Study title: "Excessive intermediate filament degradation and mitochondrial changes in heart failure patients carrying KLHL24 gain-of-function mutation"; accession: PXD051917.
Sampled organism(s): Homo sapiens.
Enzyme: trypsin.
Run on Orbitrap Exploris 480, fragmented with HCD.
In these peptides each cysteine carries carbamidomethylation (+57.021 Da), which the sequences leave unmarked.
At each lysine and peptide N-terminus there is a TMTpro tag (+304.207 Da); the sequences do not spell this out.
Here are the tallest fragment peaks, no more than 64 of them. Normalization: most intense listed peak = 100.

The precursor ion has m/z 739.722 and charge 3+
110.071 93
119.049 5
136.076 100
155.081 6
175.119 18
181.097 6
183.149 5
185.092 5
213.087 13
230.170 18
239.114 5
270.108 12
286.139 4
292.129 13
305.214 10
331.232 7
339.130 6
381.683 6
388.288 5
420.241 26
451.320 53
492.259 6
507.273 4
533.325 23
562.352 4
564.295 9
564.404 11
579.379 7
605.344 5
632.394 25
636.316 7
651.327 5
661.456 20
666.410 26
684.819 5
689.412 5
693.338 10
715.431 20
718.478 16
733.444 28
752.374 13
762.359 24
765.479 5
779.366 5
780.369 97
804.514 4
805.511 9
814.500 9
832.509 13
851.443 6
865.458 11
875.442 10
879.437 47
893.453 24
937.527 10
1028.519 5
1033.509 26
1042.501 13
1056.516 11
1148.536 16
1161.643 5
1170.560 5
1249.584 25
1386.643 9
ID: DSEGSLYPDGSSGPLK (0.99)
Modifications: only the fixed ones
Molecular formula: C84[13C]14H155N19[15N]4O34
Backbone bonds with an ion: 12 of 15
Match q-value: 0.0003
Protein's organism: Homo sapiens
Identified fragments: {"imm Y": 136.076, "GP internal": 155.081, "PD-CO internal": 185.092, "PD internal": 213.087, "PDG internal": 270.108, "cleaved tag": 305.214, "y3 2+": 331.232, "b1": 420.241, "y1": 451.320, "b2": 507.273, "y2": 564.404, "b3": 636.316, "y3": 661.456, "b4": 693.338, "y4": 718.478, "a5": 752.374, "b5-H2O": 762.359, "b5": 780.369, "y5": 805.511, "a6": 865.458, "b6-H2O": 875.442, "b6": 893.453, "a7": 1028.519, "b7": 1056.516, "y9": 1161.643}